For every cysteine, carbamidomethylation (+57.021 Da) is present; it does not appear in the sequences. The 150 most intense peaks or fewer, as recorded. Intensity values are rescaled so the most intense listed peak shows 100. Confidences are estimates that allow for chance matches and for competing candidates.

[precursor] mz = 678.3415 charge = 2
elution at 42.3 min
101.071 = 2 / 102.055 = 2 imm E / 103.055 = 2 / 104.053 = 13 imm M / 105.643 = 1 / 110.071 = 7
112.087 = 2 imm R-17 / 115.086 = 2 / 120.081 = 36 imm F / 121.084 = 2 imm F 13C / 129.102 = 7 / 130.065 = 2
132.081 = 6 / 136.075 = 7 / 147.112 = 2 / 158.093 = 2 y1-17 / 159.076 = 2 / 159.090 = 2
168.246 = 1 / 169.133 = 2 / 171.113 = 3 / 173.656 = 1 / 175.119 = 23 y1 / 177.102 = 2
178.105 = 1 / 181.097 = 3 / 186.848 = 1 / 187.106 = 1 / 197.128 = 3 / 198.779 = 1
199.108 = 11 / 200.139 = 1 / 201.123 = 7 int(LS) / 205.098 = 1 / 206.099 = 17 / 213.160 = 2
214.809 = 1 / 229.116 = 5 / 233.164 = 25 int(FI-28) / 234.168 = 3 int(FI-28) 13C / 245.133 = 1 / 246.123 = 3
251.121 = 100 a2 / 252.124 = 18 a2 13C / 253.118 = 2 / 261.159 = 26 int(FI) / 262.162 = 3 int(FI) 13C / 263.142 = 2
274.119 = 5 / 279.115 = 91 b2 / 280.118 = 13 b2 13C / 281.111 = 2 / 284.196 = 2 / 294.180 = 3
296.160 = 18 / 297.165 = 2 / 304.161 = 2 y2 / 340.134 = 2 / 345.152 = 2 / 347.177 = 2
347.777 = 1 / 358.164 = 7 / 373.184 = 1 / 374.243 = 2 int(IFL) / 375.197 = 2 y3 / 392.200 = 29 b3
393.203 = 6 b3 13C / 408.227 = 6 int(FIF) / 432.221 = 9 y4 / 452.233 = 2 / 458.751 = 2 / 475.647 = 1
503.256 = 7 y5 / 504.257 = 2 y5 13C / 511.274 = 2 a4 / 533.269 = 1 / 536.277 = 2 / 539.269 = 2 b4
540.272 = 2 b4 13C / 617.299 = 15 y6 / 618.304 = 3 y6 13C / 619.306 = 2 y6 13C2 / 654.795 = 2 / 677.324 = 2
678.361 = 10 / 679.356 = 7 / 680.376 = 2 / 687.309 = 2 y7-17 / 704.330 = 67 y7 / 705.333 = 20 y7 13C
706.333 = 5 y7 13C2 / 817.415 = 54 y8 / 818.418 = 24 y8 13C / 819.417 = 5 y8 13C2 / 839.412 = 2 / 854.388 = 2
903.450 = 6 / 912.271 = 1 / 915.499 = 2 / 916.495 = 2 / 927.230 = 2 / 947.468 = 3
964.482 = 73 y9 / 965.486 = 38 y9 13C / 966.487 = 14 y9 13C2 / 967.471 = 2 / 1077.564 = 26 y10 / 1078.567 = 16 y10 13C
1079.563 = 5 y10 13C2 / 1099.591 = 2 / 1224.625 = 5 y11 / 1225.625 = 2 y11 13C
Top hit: MFIFLSNAGAER (secure, 99%)
Monoisotopic mass: 1354.6704 Da
Bonds covered: 11 of 11
Organism: Homo sapiens
Order not shown by the fragments: none

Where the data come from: Organism: Homo sapiens. Experimental condition: run type: fraction series; strain: HCCLM3; material: cells; health: hepatocellular carcinoma; method: Q Exactive, data-dependent LC-MS/MS. Fragmentation: HCD.